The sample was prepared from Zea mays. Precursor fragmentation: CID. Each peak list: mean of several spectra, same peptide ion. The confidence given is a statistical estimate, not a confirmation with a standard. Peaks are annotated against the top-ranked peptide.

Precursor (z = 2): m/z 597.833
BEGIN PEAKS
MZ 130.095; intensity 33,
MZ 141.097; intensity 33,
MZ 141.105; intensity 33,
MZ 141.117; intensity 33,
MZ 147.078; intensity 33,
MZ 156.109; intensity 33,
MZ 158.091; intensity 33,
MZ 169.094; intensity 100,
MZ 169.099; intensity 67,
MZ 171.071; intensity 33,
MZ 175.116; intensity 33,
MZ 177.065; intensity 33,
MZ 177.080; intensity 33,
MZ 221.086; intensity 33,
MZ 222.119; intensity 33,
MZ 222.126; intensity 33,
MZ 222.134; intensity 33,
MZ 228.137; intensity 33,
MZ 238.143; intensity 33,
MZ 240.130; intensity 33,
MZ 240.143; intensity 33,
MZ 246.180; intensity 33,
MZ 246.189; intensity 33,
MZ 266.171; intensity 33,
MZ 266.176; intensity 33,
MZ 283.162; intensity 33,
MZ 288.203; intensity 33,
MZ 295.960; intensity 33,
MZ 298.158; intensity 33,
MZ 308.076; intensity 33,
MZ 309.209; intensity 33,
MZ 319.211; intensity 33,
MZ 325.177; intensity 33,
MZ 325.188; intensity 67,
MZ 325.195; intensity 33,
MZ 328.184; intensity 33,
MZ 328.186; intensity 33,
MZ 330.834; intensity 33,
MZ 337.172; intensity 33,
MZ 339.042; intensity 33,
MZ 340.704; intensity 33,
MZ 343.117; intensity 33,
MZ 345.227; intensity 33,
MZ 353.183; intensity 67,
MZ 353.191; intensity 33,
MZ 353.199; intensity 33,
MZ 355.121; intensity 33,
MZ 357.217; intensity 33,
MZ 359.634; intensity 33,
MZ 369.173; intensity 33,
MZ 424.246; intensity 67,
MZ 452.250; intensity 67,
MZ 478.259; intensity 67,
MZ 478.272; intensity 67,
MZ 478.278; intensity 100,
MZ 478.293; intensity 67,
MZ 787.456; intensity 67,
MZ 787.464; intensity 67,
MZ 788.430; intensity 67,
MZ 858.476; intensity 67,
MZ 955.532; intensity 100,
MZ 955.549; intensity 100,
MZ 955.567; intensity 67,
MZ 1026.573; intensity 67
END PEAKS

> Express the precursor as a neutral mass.
1193.651 Da [(m/z − 1.00728) × 2].

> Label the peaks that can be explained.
[(175.116, "y1"), (288.203, "y2"), (345.227, "y3"), (787.456, "y8"), (858.476, "y9"), (955.532, "y10"), (478.272, "y10(2+)"), (1026.573, "y11"), (169.099, "b2"), (240.130, "b3"), (158.091, "y1-NH3"), (222.126, "b3-H2O"), (141.105, "a2")]

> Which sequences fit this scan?
  APAPAAQTAAGLR [99%]

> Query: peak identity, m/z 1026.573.
The ion y11 gives the peak at m/z 1026.573; it corresponds to the last 11 residues (APAAQTAAGLR), charge 1+.

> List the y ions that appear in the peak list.
y1, y2, y3, y8, y9, y10 and y11.

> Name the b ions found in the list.
b2 and b3.